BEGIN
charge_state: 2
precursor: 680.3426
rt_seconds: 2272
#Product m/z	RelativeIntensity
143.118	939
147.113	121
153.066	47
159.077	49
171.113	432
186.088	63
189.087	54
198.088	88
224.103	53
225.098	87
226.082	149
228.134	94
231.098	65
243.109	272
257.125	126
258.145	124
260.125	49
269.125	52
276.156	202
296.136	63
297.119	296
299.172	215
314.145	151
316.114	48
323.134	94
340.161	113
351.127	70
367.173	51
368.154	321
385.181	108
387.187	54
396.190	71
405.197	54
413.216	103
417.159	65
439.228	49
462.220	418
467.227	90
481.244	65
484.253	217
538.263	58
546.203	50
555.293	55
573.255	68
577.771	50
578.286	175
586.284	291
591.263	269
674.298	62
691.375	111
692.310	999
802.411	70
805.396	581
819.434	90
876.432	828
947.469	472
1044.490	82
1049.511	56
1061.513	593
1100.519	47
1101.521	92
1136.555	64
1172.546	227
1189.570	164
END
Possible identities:
* AVQNAAITEGEEK [high, 99%]
PTMs: none
Mass error: +2.1 ppm
Intensity explained: 77%
Backbone bonds with an ion: 11 of 12
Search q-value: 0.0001
Organism: Bombyx mori
Explained peaks:
a2	143.118
y1	147.113
b2	171.113
internal NA	186.088
internal VQ	228.134
internal TE	231.098
internal QN	243.109
internal NAA	257.125
y2-H2O	258.145
y2	276.156
b3	299.172
internal QNA	314.145
internal EGE	316.114
internal QNAA	385.181
y3-H2O	387.187
b4-NH3	396.190
y3	405.197
b4	413.216
internal TEGE	417.159
y4	462.220
b5-NH3	467.227
b5	484.253
b6-NH3	538.263
b6	555.293
y5-H2O	573.255
y11-H2O^2+	586.284
y5	591.263
y6-H2O	674.298
y6	692.310
y7	805.396
y8	876.432
y9	947.469
y10-NH3	1044.490
y10	1061.513
y11-NH3	1172.546
y11	1189.570

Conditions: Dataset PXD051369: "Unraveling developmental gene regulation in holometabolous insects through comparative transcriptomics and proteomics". The analysed material came from Bombyx mori. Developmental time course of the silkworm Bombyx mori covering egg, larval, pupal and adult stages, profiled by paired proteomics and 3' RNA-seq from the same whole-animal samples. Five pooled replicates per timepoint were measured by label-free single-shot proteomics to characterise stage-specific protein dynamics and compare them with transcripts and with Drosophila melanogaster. Conditions of this sample: material: whole animal; time: egg, freshly laid (white); stage: egg. Proteins were proteolysed with trypsin. Fragmentation was carried out by HCD, with Orbitrap Exploris 480 as the instrument.